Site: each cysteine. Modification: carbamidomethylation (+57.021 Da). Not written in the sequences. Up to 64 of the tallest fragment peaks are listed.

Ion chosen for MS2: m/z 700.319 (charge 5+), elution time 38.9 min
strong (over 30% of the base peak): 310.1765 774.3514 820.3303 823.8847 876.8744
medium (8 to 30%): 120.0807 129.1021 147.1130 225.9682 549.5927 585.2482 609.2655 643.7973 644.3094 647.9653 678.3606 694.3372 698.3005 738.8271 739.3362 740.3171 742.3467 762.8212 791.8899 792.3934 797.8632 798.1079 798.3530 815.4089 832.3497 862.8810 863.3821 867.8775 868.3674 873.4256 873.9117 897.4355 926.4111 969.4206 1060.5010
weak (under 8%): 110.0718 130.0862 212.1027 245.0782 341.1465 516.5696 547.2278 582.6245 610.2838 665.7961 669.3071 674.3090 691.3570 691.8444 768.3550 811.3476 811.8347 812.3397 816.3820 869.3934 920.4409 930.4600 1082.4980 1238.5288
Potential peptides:
1) AGEHDVMKDEGPEEDLVVAEQHIHPM[Oxidation]YDYK (99%)
Mods: oxidation on M26; Formula: C151H225N39O53S2; Share of listed intensity explained: 68%; Measured neutral mass: 3496.559 Da; Stretches of unproven order: A1-V6, K8-G11, P12-E13, P25-D28
Labelled peaks:
- b_15^2, 820.33
- y_13^2, 823.88
- y_12^2, 774.35
- b_16^2, 876.87
- y_2, 310.18
- b_17^2, 926.41
- y_6, 832.35
- y_11^2, 738.83
- b_16-17^2, 868.37
- y_1-18, 129.10
- y_13^3, 549.59
- y_14^2, 873.43
- y_1, 147.11
- b_13^2, 698.30
- y_13-64^2 isotope, 792.39
- y_13-64^2, 791.89
- b_16-18^2, 867.88
- b_14^2, 762.82
- b_7, 740.32
- b_6, 609.27
- y_7, 969.42
- b_11^2, 585.25
- y_9^2, 610.28
- y_10-17^2, 665.80
- b_15^3, 547.23
- y_8, 1082.50
- y_10^2, 674.31
- y_12^3, 516.57
- y_6-64, 768.36
- immonium H, 110.07
- y_1-17, 130.09
- y_14^3, 582.62
- internal-DE, 245.08

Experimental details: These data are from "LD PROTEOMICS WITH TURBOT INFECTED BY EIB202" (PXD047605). The specimen is from Scophthalmus maximus. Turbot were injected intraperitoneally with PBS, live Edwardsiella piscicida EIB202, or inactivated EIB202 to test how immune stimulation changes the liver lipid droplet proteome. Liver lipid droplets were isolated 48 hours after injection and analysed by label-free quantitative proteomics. Sample conditions: material: liver lipid droplets; time: 48 hours post-injection; treatment: PBS injection (control). Digested with trypsin. Peptides were fragmented with HCD and the spectra were recorded on Q Exactive HF.